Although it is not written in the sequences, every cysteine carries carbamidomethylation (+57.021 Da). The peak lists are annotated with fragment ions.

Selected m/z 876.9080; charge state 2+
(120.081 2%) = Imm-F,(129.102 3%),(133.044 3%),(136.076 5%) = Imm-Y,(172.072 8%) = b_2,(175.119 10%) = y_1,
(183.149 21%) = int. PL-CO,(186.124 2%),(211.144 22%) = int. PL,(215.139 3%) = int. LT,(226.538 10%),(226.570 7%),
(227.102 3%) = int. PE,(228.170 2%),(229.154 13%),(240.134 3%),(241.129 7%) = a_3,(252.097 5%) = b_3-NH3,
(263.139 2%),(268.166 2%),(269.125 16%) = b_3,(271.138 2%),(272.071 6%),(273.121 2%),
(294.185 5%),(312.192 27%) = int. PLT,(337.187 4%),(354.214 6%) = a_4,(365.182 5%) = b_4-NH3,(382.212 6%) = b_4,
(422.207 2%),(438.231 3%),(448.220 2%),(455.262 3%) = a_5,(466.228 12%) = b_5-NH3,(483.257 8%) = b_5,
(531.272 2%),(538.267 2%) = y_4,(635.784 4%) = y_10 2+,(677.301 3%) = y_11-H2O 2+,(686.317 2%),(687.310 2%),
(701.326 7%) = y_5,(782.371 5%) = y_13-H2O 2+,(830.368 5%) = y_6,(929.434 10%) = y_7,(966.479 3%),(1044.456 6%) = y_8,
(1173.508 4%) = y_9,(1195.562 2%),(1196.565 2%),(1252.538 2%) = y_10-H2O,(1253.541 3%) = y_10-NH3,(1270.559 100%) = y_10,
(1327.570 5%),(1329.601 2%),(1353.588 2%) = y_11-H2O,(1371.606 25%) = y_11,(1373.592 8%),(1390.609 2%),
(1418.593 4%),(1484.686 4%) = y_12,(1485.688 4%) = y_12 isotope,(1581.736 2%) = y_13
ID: GNPLTPEDVEYSFER (99%)
Modified residues: none; Formula: C77H113N19O28; Intensity explained: 77%; Bonds covered: 11 of 14; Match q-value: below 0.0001; Organism: Fervidobacterium pennivorans; Precursor neutral mass: 1751.801 Da; Order not fixed by the main ion series: G1-N2, S12-E14

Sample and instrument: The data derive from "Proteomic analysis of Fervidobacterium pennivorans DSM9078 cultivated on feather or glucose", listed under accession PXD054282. Derived from Fervidobacterium pennivorans DSM 9078. Sample conditions: strain: DSM 9078; genome: CP003260. Cleaved with trypsin. The mass spectrometer used for acquisition was Orbitrap Exploris 480.